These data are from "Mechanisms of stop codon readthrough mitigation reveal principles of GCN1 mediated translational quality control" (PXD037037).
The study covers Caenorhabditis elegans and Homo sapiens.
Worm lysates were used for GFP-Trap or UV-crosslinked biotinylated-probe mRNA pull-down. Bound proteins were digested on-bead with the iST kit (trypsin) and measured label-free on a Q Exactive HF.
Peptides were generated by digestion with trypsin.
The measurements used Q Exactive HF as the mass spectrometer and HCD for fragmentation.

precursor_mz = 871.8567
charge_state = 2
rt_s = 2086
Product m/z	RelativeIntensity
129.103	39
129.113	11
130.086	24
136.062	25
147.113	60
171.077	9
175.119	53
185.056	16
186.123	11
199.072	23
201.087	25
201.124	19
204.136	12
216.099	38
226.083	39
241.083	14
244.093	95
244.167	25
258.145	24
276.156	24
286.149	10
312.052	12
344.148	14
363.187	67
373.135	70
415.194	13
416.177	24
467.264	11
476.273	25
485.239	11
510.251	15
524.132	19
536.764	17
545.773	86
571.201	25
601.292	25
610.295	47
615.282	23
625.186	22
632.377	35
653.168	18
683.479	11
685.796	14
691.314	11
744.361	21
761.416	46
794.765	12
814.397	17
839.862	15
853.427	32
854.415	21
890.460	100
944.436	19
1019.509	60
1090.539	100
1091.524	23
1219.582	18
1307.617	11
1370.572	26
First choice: NEEC(triox)EAEEERLSEK 90%
Formula: C66H107N19O34S
Theoretical neutral mass: 1741.6949 Da
Error: +2.3 ppm
Matched intensity: 70%
Measured neutral mass: 1741.699 Da
Residues the ladder does not order: N1-E2
Matched peaks: {"890.46": "y7", "1090.54": "y9", "244.09": "b2", "545.77": "y9++", "373.14": "b3", "363.19": "y3", "147.11": "y1", "1019.51": "y8", "610.30": "y10++", "761.42": "y6", "226.08": "b2-H2O", "129.10": "y1-H2O", "216.10": "a2", "632.38": "y5", "1370.57": "y11", "201.09": "internal EA", "476.27": "y4", "601.29": "y10-H2O++", "258.15": "y2-H2O", "276.16": "y2", "130.09": "y1-NH3", "201.12": "internal LS", "524.13": "b4", "1219.58": "y10", "653.17": "b5", "536.76": "y9-H2O++", "510.25": "y8++", "685.80": "y11++", "415.19": "internal EER", "129.11": "imm. R", "286.15": "internal ER"}